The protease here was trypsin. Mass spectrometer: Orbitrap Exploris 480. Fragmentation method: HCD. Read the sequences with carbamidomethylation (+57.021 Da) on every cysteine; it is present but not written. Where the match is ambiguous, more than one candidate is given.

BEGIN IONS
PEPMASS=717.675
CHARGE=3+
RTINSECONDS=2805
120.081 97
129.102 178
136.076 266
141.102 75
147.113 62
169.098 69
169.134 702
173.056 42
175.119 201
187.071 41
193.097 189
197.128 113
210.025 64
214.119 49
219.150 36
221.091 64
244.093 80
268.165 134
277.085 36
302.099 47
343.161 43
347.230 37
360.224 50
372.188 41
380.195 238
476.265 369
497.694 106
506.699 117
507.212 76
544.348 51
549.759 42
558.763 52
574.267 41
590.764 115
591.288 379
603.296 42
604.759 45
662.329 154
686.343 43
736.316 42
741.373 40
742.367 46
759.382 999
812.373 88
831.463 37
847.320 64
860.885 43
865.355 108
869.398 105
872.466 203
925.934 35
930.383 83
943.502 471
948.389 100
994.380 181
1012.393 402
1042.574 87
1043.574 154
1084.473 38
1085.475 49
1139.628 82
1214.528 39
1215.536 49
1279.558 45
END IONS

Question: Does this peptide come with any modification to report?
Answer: Yes, the peptide is modified: oxidation on M8.

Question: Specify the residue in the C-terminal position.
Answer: The residue is arginine (R).

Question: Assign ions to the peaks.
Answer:
* 175.12 = y1
* 476.27 = y4
* 591.29 = y5
* 662.33 = y6
* 759.38 = y7
* 380.20 = y7++
* 872.47 = y8
* 943.50 = y9
* 1042.57 = y10
* 1139.63 = y11
* 187.07 = b2
* 736.32 = b6
* 865.36 = b7
* 1012.39 = b8
* 506.70 = b8++
* 604.76 = b10++
* 1279.56 = b11
* 574.27 = y5-NH3
* 741.37 = y7-H2O
* 948.39 = b8-CH4SO
* 994.38 = b8-H2O
* 497.69 = b8-H2O++
* 141.10 = int PA-CO
* 169.10 = int PA
* 169.13 = int PV-CO
* 173.06 = int DG
* 193.10 = int GY-CO
* 197.13 = int PV
* 221.09 = int GY
* 244.09 = int ADG
* 268.17 = int PVA
* 277.09 = int EM[Oxidation]
* 136.08 = Y immonium

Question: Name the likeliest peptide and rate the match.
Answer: EGYKEEEM[Oxidation]PVALPADGMIR
Probability: 0.99

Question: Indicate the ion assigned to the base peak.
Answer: The peak at m/z 759.382 is the ion y7, which here means the last 7 residues (PADGMIR), charge 1+.